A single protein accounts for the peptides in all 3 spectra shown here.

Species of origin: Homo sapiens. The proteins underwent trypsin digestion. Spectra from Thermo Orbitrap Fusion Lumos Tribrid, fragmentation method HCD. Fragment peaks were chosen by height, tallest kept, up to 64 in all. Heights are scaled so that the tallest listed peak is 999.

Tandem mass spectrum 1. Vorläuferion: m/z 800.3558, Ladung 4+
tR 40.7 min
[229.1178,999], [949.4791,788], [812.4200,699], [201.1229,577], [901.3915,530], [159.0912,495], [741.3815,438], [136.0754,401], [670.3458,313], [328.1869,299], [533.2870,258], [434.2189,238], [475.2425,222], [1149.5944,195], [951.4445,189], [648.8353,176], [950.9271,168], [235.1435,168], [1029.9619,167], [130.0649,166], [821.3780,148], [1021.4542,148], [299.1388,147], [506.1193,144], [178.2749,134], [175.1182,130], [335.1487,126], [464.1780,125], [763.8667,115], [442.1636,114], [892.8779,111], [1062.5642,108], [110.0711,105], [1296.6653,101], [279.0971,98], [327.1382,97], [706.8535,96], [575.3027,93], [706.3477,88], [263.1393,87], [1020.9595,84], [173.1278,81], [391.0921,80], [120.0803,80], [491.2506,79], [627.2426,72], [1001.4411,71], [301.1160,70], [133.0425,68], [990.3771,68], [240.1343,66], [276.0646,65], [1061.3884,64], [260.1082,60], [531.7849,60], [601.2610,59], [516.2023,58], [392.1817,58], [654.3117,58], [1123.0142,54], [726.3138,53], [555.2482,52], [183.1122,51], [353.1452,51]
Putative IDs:
1. VEVYYDGQWGTVC[Carbamidomethyl]DDDFSIHAAHVVC[Carbamidomethyl]R - 0.99
Peaks accounted for: 175.1182 -> y1+ +R | 335.1487 -> y2+ +C[Carbamidomethyl] | 434.2189 -> y3+ +V | 533.2870 -> y4+ +V | 670.3458 -> y5+ +H | 741.3815 -> y6+ +A | 812.4200 -> y7+ +A | 949.4791 -> y8+ +H | 475.2425 -> y8++ | 1062.5642 -> y9+ +I | 531.7849 -> y9++ | 1149.5944 -> y10+ +S | 575.3027 -> y10++ | 1296.6653 -> y11+ +F | 648.8353 -> y11++ | 706.3477 -> y12++ +D | 763.8667 -> y13++ +D | 821.3780 -> y14++ +D | 901.3915 -> y15++ +C[Carbamidomethyl] | 601.2610 -> y15+++ | 950.9271 -> y16++ +V | 1001.4411 -> y17++ +T | 1029.9619 -> y18++ +G | 229.1178 -> b2+ +VE | 328.1869 -> b3+ +V | 491.2506 -> b4+ +Y | 654.3117 -> b5+ +Y | 892.8779 -> y15-NH3++ | 1020.9595 -> y18-H2O++ | 1021.4542 -> y18-NH3++ | 201.1229 -> a2+ | 235.1435 -> internal VY-CO | 260.1082 -> internal VC[Carbamidomethyl] | 263.1393 -> internal VY | 276.0646 -> internal C[Carbamidomethyl]D | 279.0971 -> internal YD | 301.1160 -> internal DGQ | 391.0921 -> internal C[Carbamidomethyl]DD | 392.1817 -> internal EVY | 442.1636 -> internal YYD | 464.1780 -> internal YDGQ | 506.1193 -> internal C[Carbamidomethyl]DDD | 555.2482 -> internal EVYY | 110.0711 -> imm(H) | 120.0803 -> imm(F) | 133.0425 -> imm(C(cam)) | 136.0754 -> imm(Y) | 159.0912 -> imm(W) | 706.8535 -> y12++ isotope

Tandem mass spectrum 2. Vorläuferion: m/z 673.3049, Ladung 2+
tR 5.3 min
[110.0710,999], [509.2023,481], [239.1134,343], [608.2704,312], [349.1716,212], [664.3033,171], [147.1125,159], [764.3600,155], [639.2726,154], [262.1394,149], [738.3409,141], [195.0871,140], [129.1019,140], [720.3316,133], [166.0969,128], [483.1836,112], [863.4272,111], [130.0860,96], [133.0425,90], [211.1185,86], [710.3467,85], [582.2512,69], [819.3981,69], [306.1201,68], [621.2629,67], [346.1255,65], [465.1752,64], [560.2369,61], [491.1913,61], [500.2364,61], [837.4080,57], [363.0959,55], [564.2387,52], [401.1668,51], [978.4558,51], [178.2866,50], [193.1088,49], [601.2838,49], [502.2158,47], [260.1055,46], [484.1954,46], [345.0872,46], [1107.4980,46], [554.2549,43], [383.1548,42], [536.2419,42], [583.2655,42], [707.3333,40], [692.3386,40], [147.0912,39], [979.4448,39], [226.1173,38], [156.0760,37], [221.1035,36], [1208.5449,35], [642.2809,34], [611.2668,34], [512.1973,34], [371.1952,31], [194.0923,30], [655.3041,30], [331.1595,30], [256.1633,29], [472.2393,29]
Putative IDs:
1. HTEDVGVVC[Carbamidomethyl]SDK - 0.99
Peaks accounted for: 147.1125 -> y1+ +K | 262.1394 -> y2+ +D | 349.1716 -> y3+ +S | 509.2023 -> y4+ +C[Carbamidomethyl] | 608.2704 -> y5+ +V | 707.3333 -> y6+ +V | 764.3600 -> y7+ +G | 863.4272 -> y8+ +V | 978.4558 -> y9+ +D | 1107.4980 -> y10+ +E | 554.2549 -> y10++ | 1208.5449 -> y11+ +T | 239.1134 -> b2+ +HT | 483.1836 -> b4+ +ED | 582.2512 -> b5+ +V | 639.2726 -> b6+ +G | 738.3409 -> b7+ +V | 837.4080 -> b8+ +V | 129.1019 -> y1-H2O+ | 130.0860 -> y1-NH3+ | 331.1595 -> y3-H2O+ | 491.1913 -> y4-H2O+ | 221.1035 -> b2-H2O+ | 465.1752 -> b4-H2O+ | 564.2387 -> b5-H2O+ | 621.2629 -> b6-H2O+ | 720.3316 -> b7-H2O+ | 819.3981 -> b8-H2O+ | 211.1185 -> a2+ | 710.3467 -> a7+ | 664.3033 -> p-H2O++ | 256.1633 -> internal VGV | 260.1055 -> internal VC[Carbamidomethyl] | 345.0872 -> internal C[Carbamidomethyl]SD-H2O | 346.1255 -> internal TED | 363.0959 -> internal C[Carbamidomethyl]SD | 371.1952 -> internal DVGV | 401.1668 -> internal EDVG | 110.0710 -> imm(H) | 133.0425 -> imm(C(cam))

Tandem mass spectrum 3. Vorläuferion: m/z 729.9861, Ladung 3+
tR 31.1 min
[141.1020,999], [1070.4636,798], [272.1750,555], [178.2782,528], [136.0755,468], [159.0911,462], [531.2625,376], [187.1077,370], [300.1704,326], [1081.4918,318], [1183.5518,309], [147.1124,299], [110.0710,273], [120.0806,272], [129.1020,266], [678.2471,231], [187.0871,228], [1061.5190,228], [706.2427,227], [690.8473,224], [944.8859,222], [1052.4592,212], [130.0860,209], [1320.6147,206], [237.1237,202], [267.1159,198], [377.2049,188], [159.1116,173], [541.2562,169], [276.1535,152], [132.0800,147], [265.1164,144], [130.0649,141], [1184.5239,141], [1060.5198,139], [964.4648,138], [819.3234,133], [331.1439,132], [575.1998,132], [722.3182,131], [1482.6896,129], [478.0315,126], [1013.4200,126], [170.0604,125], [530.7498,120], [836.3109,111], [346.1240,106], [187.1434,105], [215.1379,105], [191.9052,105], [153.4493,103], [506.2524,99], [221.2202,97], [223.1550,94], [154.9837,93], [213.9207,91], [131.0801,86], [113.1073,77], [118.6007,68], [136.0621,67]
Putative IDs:
1. IWMYNC[Carbamidomethyl]HIGGSFSEETEK - 0.99
Peaks accounted for: 147.1124 -> y1+ +K | 276.1535 -> y2+ +E | 377.2049 -> y3+ +T | 506.2524 -> y4+ +E | 722.3182 -> y6+ +SE | 1070.4636 -> y10+ | 1183.5518 -> y11+ +I | 1320.6147 -> y12+ +H | 944.8859 -> y16++ | 300.1704 -> b2+ +IW | 129.1020 -> y1-H2O+ | 130.0860 -> y1-NH3+ | 1052.4592 -> y10-H2O+ | 272.1750 -> a2+ | 346.1240 -> internal SEE | 575.1998 -> internal YNC[Carbamidomethyl]H | 110.0710 -> imm(H) | 120.0806 -> imm(F) | 136.0755 -> imm(Y) | 159.0911 -> imm(W)

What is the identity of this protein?
Lysyl oxidase homolog 2 (LOXL2, Q9Y4K0).

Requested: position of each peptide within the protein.
VEVYYDGQWGTVCDDDFSIHAAHVVCR (72-98), HTEDVGVVCSDK (150-161), IWMYNCHIGGSFSEETEK (741-758).

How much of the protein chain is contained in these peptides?
Coverage 7% (57/774 residues).